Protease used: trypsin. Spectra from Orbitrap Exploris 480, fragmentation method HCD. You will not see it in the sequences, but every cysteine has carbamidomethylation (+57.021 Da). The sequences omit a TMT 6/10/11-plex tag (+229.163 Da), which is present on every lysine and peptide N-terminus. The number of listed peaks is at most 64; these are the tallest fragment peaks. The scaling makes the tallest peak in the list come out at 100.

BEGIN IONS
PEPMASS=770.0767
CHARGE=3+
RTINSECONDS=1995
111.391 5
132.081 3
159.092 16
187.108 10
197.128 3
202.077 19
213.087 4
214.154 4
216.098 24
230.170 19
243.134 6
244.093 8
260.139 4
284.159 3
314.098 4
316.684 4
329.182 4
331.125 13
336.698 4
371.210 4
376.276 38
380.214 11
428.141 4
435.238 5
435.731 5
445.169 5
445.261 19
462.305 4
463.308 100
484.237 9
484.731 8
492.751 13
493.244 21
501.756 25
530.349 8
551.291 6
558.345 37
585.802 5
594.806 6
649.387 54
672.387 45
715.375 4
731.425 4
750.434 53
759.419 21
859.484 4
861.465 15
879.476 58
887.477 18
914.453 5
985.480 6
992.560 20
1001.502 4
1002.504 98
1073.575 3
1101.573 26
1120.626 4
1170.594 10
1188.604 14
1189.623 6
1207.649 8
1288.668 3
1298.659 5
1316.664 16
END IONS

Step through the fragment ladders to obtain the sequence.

At charge 3+, a precursor m/z of 770.0767 gives a neutral mass of 2307.208 Da.

y ladder, read from the C-terminal end, beginning with water plus a proton (19.018):
y1 376.276: +357.258 = K(+229.16)
y2 463.308: +87.032 = S
y3 649.387: +186.079 = W
y4 750.434: +101.047 = T
y5 879.476: +129.042 = E
y6 992.560: +113.084 = L/I
y7 1120.626: +128.066 = Q
y8 1207.649: +87.023 = S
Interval from the last y ion to the full peptide (MH+): 1100.57 = a gap, not read here

b ladder, read from the N-terminal end, beginning with a proton (1.007):
b2 445.261: +444.254 = a gap consistent with N + T, or Q + S, after taking off the terminal +229.16
b3 558.345: +113.084 = L/I
b4 672.387: +114.042 = N
b5 759.419: +87.032 = S
b6 887.477: +128.058 = Q
b7 1002.504: +115.027 = D
b8 1101.573: +99.069 = V
b9 1188.604: +87.031 = S
b10 1316.664: +128.060 = Q

That gives [444.254]LNSQDVSQLETWSK; these steps do not settle the rest. L stands for leucine or isoleucine, which have the same mass.

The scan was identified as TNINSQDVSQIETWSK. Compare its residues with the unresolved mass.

444.254 Da is [TMT6plex]-TN, whose residues add up to 444.254.
Total: 2307.211 Da calculated, 2307.208 Da from the precursor.

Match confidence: almost certain
Marked peaks: 159.092 = imm. W | 187.108 = VS internal | 216.098 = SQ internal | 230.170 = intact tag | 243.134 = IE internal | 244.093 = QD internal | 316.684 = y3-NH3²⁺ | 329.182 = SQI internal | 331.125 = SQD internal | 376.276 = y1 | 445.169 = NSQD internal | 445.261 = b2 | 463.308 = y2 | 530.349 = a3 | 558.345 = b3 | 649.387 = y3 | 672.387 = b4 | 731.425 = a5 | 750.434 = y4 | 759.419 = b5 | 859.484 = a6 | 861.465 = y5-H2O | 879.476 = y5 | 887.477 = b6 | 985.480 = b7-NH3 | 992.560 = y6 | 1002.504 = b7 | 1073.575 = a8 | 1101.573 = b8 | 1120.626 = y7 | 1170.594 = b9-H2O | 1188.604 = b9 | 1207.649 = y8 | 1288.668 = a10 | 1298.659 = b10-H2O | 1316.664 = b10